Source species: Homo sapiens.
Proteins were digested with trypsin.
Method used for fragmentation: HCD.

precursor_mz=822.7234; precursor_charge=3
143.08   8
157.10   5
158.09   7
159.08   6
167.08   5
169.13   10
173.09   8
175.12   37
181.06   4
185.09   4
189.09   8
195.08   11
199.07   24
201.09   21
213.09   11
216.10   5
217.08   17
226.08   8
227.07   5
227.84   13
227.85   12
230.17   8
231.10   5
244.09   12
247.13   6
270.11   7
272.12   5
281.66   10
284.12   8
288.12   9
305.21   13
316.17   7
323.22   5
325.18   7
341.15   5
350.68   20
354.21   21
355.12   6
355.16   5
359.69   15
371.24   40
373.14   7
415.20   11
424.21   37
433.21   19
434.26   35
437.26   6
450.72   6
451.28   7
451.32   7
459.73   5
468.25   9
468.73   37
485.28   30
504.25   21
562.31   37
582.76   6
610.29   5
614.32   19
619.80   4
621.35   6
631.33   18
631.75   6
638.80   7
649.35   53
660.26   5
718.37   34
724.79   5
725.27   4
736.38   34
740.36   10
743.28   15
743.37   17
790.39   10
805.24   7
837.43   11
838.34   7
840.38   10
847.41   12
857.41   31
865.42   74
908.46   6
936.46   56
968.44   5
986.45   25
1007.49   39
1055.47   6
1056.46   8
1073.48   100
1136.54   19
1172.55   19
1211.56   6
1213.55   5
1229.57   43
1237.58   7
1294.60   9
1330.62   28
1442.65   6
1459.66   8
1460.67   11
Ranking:
  (+304.21)-EQSSEAAETGVSENEENPVR	very strong, 99%
Mods: a TMTpro tag on the N-terminus; Molecular formula: C93[13C]7H161N27[15N]2O43; Calculated monoisotopic mass: 2465.1479 Da; Cleavages seen: 18 of 19; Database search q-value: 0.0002; Order not fixed by the main ion series: P18-V19
Identified fragments: AA internal = 143.08; GV internal = 157.10; y1-NH3 = 158.09; TG internal = 159.08; EA-CO internal = 173.09; y1 = 175.12; SE-CO internal = 189.09; SE-H2O internal = 199.07; EA internal = 201.09; ET-H2O internal = 213.09; QS internal = 216.10; SE internal = 217.08; EN-H2O internal = 226.08; ET internal = 231.10; EN internal = 244.09; SEA-H2O internal = 270.11; EAA internal = 272.12; SEA internal = 288.12; intact tag = 305.21; ENP internal = 341.15; y3-NH3 = 354.21; ENE-H2O internal = 355.12; y3 = 371.24; ENE internal = 373.14; b1 = 434.26; y4-NH3 = 468.25; y4 = 485.28; b2 = 562.31; y5 = 614.32; a3 = 621.35; b3-H2O = 631.33; b3 = 649.35; b4-H2O = 718.37; b4 = 736.38; y6 = 743.37; a5 = 837.43; y7-NH3 = 840.38; b5-H2O = 847.41; y7 = 857.41; b5 = 865.42; a6 = 908.46; b6 = 936.46; y8-H2O = 968.44; y8 = 986.45; b7 = 1007.49; y9-H2O = 1055.47; y9-NH3 = 1056.46; y9 = 1073.48; b8 = 1136.54; y10 = 1172.55; y11-H2O = 1211.56; y11 = 1229.57; b9 = 1237.58; b10 = 1294.60; y12 = 1330.62; y13-NH3 = 1442.65; y13 = 1459.66; y13 M+1 = 1460.67